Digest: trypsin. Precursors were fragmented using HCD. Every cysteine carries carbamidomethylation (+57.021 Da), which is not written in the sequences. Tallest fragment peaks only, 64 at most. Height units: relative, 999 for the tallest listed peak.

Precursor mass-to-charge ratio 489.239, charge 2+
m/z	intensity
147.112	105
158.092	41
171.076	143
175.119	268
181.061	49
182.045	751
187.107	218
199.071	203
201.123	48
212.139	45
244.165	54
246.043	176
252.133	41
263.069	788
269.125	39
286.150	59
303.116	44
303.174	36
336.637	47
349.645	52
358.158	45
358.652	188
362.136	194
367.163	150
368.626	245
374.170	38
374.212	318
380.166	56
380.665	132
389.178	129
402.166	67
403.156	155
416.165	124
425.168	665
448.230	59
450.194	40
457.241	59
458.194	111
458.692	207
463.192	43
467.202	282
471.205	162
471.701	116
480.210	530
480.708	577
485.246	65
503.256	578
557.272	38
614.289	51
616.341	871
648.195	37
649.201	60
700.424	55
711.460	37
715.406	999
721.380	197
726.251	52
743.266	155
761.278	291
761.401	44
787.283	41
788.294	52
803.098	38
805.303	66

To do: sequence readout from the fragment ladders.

Converting the precursor at m/z 489.239 (2+) to neutral mass gives 976.463 Da.

From a start of water plus a proton (19.018), the y ions read from the C-terminal end:
y1 175.119: +156.101 = R
y2 303.174: +128.055 = Q
y3 374.212: +71.038 = A
y4 503.256: +129.044 = E
y5 616.341: +113.085 = L/I
y6 715.406: +99.065 = V
What remains between the final y ion and the whole peptide (MH+)? 262.06 = a gap, perhaps D + M(+15.99), or M + M

b-ion ladder, read starting at the N-terminus, from a single proton (1.007):
b2 263.069: +262.062 = a gap, perhaps D + M(+15.99), or M + M
b3 362.136: +99.067 = V

That gives (262.062 Da)VLEAQR; these steps do not settle the rest. Leu and Ile weigh the same, so both are written L.

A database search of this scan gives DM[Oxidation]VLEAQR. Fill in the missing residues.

262.062: DM[Oxidation], 262.062 by calculation
The peptide's calculated mass is 976.465 Da.

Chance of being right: 99%
Peak annotations:
175.12	y(1)
303.17	y(2)
374.21	y(3)
503.26	y(4)
252.13	y(4)++
616.34	y(5)
715.41	y(6)
263.07	b(2)
362.14	b(3)
158.09	y(1)-NH3
286.15	y(2)-NH3
485.25	y(4)-H2O
199.07	b(2)-CH4SO
457.24	prec-CH4SO++